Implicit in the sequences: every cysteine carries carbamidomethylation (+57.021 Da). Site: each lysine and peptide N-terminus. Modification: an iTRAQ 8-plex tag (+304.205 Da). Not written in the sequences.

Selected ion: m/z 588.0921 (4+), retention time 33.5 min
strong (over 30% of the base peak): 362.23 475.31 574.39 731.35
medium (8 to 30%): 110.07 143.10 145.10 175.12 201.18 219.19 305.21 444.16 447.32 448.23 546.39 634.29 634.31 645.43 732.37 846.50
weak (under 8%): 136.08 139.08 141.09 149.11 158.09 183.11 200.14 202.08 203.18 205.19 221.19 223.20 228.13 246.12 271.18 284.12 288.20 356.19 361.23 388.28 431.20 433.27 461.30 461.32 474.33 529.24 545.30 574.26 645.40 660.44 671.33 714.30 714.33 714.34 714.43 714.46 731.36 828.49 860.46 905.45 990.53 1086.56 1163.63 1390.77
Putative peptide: GLVASNLNLKPGECLR [secure, 99%]
PTMs: only the fixed ones; Elemental formula: C88[13C]14H177N29[15N]2O29S; Monoisotopic mass: 2348.3460 Da; Mass error: -2.8 ppm; Bond coverage: 12 of 15; Protein match: Galectin (LGALS1, A0ABI8A288)
Assignments: y6 at 731.35 | b2 at 475.31 | b1 at 362.23 | b3 at 574.39 | a2 at 447.32 | b6 at 846.50 | b4 at 645.43 | tag ion at 305.21 | y1 at 175.12 | y5 at 634.29 | a3 at 546.39 | y3 at 448.23 | int. PGE at 284.12 | b5-H2O at 714.46 | int. NL-CO at 200.14 | y6-NH3 at 714.33 | y2 at 288.20 | int. SN at 202.08 | y3-NH3 at 431.20 | y1-NH3 at 158.09 | int. NL at 228.13 | y7 at 1163.63 | y2-NH3 at 271.18 | b6-H2O at 828.49 | int. NLK at 660.44 | y9 at 1390.77

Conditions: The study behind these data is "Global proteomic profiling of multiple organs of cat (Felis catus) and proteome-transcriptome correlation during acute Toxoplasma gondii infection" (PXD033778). Sample: Felis catus. Experimental condition: time: 7 days post-infection. Protease: trypsin. The data come from TripleTOF 5600.